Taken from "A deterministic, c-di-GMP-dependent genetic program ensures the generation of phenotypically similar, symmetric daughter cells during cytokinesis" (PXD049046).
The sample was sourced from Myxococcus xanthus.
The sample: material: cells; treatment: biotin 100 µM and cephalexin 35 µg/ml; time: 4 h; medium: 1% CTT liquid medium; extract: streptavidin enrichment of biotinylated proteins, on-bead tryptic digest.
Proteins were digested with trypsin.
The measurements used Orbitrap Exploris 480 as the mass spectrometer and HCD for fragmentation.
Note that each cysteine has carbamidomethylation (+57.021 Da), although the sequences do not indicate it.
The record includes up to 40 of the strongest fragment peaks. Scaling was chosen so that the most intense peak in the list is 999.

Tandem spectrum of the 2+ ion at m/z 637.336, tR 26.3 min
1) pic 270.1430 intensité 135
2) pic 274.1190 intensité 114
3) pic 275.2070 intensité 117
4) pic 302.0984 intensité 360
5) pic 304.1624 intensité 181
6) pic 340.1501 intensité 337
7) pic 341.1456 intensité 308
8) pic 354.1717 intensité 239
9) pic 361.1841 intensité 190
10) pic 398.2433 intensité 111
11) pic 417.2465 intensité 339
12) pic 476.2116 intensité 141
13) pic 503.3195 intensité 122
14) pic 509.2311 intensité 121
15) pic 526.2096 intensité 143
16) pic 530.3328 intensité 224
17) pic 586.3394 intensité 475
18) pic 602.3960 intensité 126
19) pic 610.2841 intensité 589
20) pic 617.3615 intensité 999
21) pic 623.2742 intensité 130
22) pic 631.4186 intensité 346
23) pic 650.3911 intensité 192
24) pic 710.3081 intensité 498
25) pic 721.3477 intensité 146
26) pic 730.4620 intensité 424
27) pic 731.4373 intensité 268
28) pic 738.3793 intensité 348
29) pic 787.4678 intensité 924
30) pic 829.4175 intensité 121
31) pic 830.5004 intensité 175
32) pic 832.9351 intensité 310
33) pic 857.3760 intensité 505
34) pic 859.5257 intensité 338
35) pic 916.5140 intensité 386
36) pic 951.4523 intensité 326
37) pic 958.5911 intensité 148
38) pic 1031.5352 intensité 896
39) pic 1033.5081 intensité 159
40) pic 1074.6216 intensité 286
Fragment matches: y(2) 304.16, y(3) 417.25, y(4) 530.33, y(5) 617.36, y(7) 787.47, y(8) 916.51, y(9) 1031.54, b(3)-18 340.15, b(5)-18 526.21, internal DEG 302.10
Leading candidate: ELDEGLSILER
Confidence: firm
Modifications: none
Monoisotopic mass: 1272.6561 Da
Bonds covered: 7 of 10
Source protein: Acetylornithine aminotransferase (argD, Q1D800)
Order not fixed by the main ion series: E1-L2, G5-L6, E10-R11
Likely co-fragmented peptide: TPAPDQPPFVEVGSIVKK (3+, m/z 637.02): b(3) 270.14, y(2) 275.21, b(6) 610.28, y(6) 631.42, y(8) 859.53, y(9) 958.59